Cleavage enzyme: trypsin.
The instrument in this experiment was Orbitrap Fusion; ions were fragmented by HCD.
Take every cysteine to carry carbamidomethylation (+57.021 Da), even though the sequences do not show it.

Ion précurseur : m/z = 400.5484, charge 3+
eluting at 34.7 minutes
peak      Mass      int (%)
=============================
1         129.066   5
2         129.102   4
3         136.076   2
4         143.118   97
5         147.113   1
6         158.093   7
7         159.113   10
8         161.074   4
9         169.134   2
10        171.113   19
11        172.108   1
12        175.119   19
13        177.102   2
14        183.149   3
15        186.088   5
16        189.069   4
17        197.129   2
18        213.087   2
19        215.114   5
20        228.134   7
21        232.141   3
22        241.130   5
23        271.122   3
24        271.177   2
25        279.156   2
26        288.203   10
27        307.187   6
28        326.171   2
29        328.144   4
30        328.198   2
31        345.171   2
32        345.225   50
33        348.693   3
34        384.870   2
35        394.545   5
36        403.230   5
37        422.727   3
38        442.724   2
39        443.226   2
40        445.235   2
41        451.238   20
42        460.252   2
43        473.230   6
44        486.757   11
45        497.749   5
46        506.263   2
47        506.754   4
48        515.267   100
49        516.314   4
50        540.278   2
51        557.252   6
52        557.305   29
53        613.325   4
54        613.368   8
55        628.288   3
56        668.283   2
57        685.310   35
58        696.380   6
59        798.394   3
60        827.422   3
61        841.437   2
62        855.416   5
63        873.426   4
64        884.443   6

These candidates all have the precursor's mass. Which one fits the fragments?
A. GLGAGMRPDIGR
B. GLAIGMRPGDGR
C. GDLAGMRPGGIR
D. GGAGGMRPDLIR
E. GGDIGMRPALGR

A, namely GLGAGMRPDIGR. The matched b and y ions number 13 for A, 4 for B, 6 for C, 6 for D and 4 for E.

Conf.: very strong
Fragment matches:
129.066: int(GA)
143.118: a2
158.093: y1-NH3
161.074: int(GM-CO)
171.113: b2
175.119: y1
186.088: int(GAG)
189.069: int(GM)
213.087: int(PD)
215.114: y2-NH3
228.134: b3
232.141: y2
279.156: y5^2
326.171: int(PDI)
328.198: y3-NH3
345.171: int(GMR)
345.225: y3
348.693: y6-NH3^2
394.545: prec-H2O^3
422.727: y7^2
442.724: y8-NH3^2
443.226: y4-NH3
451.238: y8^2
460.252: y4
486.757: y9^2
506.263: y10-H2O^2
506.754: y10-NH3^2
515.267: y10^2
540.278: y5-NH3
557.305: y5
696.380: y6-NH3
827.422: y7-NH3
855.416: b9
884.443: y8-NH3